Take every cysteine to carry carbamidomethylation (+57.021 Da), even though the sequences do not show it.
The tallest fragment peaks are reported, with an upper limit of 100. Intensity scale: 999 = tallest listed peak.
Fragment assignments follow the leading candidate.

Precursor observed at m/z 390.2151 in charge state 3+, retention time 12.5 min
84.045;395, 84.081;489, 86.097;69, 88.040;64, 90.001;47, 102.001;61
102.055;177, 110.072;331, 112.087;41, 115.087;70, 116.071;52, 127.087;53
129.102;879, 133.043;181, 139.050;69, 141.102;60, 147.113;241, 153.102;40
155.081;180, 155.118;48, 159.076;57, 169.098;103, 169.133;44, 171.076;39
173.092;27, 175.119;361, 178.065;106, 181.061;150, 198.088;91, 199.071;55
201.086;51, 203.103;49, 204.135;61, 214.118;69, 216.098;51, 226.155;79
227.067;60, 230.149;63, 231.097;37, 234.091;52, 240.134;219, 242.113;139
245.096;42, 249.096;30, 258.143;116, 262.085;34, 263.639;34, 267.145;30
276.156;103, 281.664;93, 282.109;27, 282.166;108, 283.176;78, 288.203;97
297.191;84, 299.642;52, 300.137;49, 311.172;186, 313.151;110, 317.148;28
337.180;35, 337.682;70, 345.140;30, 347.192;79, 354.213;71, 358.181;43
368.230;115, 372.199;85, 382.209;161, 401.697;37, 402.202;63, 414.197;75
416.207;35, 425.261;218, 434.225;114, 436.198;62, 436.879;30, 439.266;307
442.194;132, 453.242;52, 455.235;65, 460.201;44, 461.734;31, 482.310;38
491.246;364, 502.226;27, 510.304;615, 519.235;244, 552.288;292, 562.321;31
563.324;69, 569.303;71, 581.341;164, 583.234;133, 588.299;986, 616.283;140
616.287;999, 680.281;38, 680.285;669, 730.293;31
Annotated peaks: 147.113 y1+; 276.156 y2+; 347.192 y3+; 434.225 y4+; 491.246 y5+; 588.299 y6+; 226.155 b2+; 297.191 b3+; 368.230 b4+; 439.266 b5+; 510.304 b6+; 581.341 b7+; 129.102 y1-H2O+; 258.143 y2-H2O+; 282.166 b7-H2O++; 482.310 a6+; 198.088 int(GSA-H2O); 214.118 int(AAA); 216.098 int(GSA); 240.134 int(PAA); 242.113 int(PGS); 311.172 int(PAAA); 313.151 int(APGS); 345.140 int(GSAE); 382.209 int(PAAAA); 442.194 int(PGSAE); 453.242 int(PAAAAA); 84.045 imm. E-H2O; 84.081 imm. K-NH3; 102.055 imm. E
Suggested sequence: KPAAAAAPGSAEK (high)
Mods: none; Formula: C50H85N15O17; Theoretical neutral mass: 1167.6248 Da; Matched intensity: 49%; Bonds covered: 11 of 12; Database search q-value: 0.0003; Protein's organism: Canis lupus; Precursor neutral mass: 1167.623 Da; Order not fixed by the main ion series: K1-P2

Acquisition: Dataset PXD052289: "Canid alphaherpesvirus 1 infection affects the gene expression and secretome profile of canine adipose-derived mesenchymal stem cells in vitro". The biological source of the sample is Canis lupus familiaris. Conditioned DMEM low glucose collected 48 h after infection (MOI 0.5) or mock; DTT/iodoacetamide, TCA/deoxycholate precipitation, trypsin digestion; EASY-nLC 1200 2 h gradient, Q Exactive Plus DDA top12; spectral counting. Experimental condition: material: secretome (conditioned medium) of adipose-derived mesenchymal stem cells; medium: DMEM low glucose. Cleavage enzyme: trypsin. Acquisition was done on Q Exactive Plus.